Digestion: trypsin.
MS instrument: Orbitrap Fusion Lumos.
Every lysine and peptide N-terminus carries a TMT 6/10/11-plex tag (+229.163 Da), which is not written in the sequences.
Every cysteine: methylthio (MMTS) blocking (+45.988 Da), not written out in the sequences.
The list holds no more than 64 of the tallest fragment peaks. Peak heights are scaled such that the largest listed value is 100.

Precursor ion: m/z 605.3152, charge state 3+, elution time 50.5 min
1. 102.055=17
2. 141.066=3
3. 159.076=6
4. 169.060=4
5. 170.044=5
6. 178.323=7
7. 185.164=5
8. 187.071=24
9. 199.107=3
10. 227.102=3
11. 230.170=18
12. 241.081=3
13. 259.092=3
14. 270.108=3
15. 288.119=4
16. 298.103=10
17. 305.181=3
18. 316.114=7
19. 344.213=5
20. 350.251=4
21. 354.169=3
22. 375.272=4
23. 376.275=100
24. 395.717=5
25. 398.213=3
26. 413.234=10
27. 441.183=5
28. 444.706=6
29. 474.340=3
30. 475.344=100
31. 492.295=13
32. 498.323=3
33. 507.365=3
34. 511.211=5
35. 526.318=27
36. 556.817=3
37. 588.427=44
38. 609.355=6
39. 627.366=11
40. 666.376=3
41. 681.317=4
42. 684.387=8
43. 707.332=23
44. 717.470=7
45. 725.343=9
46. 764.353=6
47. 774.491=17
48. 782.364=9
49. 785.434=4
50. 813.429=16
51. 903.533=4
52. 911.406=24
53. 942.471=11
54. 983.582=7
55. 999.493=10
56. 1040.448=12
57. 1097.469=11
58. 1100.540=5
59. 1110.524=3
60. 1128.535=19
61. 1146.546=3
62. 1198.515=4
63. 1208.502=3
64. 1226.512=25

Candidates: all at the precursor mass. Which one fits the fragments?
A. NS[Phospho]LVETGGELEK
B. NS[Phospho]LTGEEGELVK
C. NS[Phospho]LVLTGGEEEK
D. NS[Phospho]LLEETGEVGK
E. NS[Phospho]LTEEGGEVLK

B
Totals of matched b and y ions: 3 for A, 14 for B, 3 for C, 3 for D and 10 for E.

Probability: 99%
Assigned peaks: 102.055 -> imm. E; 141.066 -> int. TG-H2O; 159.076 -> int. TG; 169.060 -> int. GE-H2O; 187.071 -> int. GE; 230.170 -> whole tag; 241.081 -> int. EE-H2O; 259.092 -> int. EE; 270.108 -> int. TGE-H2O; 288.119 -> int. TGE; 298.103 -> int. GEE-H2O; 316.114 -> int. GEE; 344.213 -> b1; 376.275 -> y1; 413.234 -> b2-H3PO4; 475.344 -> y2; 511.211 -> b2; 526.318 -> b3-H3PO4; 588.427 -> y3; 627.366 -> b4-H3PO4; 684.387 -> b5-H3PO4; 707.332 -> b4-H2O; 717.470 -> y4; 725.343 -> b4; 764.353 -> b5-H2O; 774.491 -> y5; 782.364 -> b5; 813.429 -> b6-H3PO4; 903.533 -> y6; 911.406 -> b6; 942.471 -> b7-H3PO4; 999.493 -> b8-H3PO4; 1040.448 -> b7; 1097.469 -> b8; 1128.535 -> b9-H3PO4; 1198.515 -> a9; 1208.502 -> b9-H2O; 1226.512 -> b9